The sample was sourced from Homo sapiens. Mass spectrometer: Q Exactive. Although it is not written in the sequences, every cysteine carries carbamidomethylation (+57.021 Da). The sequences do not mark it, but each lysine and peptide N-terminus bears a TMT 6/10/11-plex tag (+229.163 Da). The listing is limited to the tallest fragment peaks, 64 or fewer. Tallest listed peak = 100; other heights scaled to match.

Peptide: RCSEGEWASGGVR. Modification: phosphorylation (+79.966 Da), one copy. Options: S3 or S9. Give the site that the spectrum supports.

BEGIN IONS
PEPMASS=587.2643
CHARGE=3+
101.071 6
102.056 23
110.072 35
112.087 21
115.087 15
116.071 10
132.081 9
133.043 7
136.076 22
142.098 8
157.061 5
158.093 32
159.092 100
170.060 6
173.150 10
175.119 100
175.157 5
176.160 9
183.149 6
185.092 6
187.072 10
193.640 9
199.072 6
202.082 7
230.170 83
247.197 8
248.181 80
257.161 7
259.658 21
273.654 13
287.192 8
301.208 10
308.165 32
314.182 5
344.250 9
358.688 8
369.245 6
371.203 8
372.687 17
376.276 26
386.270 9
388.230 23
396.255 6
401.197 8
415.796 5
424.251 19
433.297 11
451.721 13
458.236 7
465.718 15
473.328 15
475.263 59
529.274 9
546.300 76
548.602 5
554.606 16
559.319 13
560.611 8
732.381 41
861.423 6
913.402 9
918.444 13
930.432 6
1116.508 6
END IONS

A fit to y5 at 475.263, y7 at 732.381 and y9 at 918.444 is obtained with S3 and not with S9. The modification is on S3: RCS(ph)EGEWASGGVR.

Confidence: 0.99
Assigned peaks: 175.12: y1 +R, 388.23: y4 +GGV, 475.26: y5 +S, 732.38: y7 +WA, 861.42: y8 +E, 918.44: y9 +G, 386.27: b1 +R, 193.64: b1++, 546.30: b2 +C, 273.65: b2++, 158.09: y1-NH3, 257.16: y2-NH3, 314.18: y3-NH3, 371.20: y4-NH3, 458.24: y5-NH3, 529.27: b2-NH3, 308.17: b3-H3PO4++, 372.69: b4-H3PO4++, 401.20: b5-H3PO4++, 930.43: b6-H3PO4, 465.72: b6-H3PO4++, 1116.51: b7-H3PO4, 554.61: prec-H3PO4+++, 187.07: int. EG, 202.08: int. SGG, 102.06: E immonium, 112.09: R-NH3 immonium, 133.04: C(cam) immonium, 159.09: W immonium, 230.17: tag ion